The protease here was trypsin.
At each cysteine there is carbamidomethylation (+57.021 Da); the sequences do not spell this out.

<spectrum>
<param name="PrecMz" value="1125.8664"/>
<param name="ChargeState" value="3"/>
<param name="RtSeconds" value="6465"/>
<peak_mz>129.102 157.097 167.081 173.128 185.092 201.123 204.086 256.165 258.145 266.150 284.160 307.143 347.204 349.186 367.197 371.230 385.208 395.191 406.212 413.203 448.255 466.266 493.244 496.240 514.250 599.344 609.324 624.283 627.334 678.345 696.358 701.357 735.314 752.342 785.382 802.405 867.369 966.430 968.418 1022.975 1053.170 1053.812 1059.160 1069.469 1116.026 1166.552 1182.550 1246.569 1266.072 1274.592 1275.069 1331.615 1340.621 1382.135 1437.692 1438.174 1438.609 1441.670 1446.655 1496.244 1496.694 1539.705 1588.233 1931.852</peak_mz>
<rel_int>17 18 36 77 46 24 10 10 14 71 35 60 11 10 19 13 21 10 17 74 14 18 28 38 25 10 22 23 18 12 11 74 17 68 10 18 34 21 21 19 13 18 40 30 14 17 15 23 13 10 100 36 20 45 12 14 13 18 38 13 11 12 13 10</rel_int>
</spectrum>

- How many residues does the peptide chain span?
  Residue count: 31.

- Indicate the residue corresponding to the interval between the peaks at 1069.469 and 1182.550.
  Measured gap 113.081 versus residue mass 113.084: a match to leucine or isoleucine (L/I).

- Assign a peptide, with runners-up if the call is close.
  SLPSVETLGCTSVICSDKTGTLTTN(+0.98)QMSVCK - 99%

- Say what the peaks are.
  129.102 -> y1-H2O; 157.097 -> internal PS-CO; 167.081 -> internal PS-H2O; 173.128 -> a2; 185.092 -> internal PS; 201.123 -> b2; 266.150 -> internal PSV-H2O; 284.160 -> internal PSV; 307.143 -> y2; 367.197 -> b4-H2O; 385.208 -> b4; 406.212 -> y3; 413.203 -> internal PSVE; 466.266 -> b5-H2O; 493.244 -> y4; 514.250 -> internal PSVET; 624.283 -> y5; 627.334 -> internal PSVETL; 696.358 -> b7-H2O; 735.314 -> y6-NH3; 752.342 -> y6; 785.382 -> y14++; 867.369 -> y7; 966.430 -> y17++; 968.418 -> y8; 1022.975 -> y18++; 1059.160 -> y29+++; 1069.469 -> y9; 1116.026 -> y20++; 1166.552 -> y21++; 1182.550 -> y10; 1246.569 -> y22++; 1266.072 -> y23-H2O++; 1275.069 -> y23++; 1331.615 -> y24++; 1340.621 -> y12; 1382.135 -> y25++; 1441.670 -> y13; 1446.655 -> y26++; 1539.705 -> y28++; 1588.233 -> y29++; 1931.852 -> y17